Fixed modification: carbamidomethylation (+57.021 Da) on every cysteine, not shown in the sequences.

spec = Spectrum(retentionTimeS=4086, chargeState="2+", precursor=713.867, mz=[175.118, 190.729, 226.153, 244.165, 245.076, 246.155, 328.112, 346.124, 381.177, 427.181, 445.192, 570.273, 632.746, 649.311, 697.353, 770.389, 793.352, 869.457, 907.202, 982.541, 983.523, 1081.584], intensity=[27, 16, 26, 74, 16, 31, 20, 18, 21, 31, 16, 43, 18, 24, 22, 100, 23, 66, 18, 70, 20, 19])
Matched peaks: 175.118 = y1 +R; 570.273 = y5; 770.389 = y7 +SI; 869.457 = y8 +V; 982.541 = y9 +L; 245.076 = b2 +ED; 346.124 = b3 +T; 445.192 = b4 +V; 328.112 = b3-H2O; 427.181 = b4-H2O
Assignment: EDTVLVSIGHSNR, probability 99%
PTMs: none
Chemical formula: C59H99N19O22
Matched intensity: 57%
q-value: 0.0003
Protein: cysteine desulfurase (nifS2, O66947)
Residues: 147-159
Stretches of unproven order: E1-D2, S7-I8, G9-N12

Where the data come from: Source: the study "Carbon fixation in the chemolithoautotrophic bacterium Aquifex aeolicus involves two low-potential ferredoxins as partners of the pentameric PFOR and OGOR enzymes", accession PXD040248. Sample organism: Aquifex aeolicus. Recorded for this sample: strain: VF5; material: cells; medium: SME mineral medium with thiosulfate under H2/CO2; time: late exponential phase; extract: total protein extract (5% SDS), S-Trap digestion. Peptides were produced with trypsin as the protease. Fragmentation was carried out by HCD, with Q Exactive as the instrument.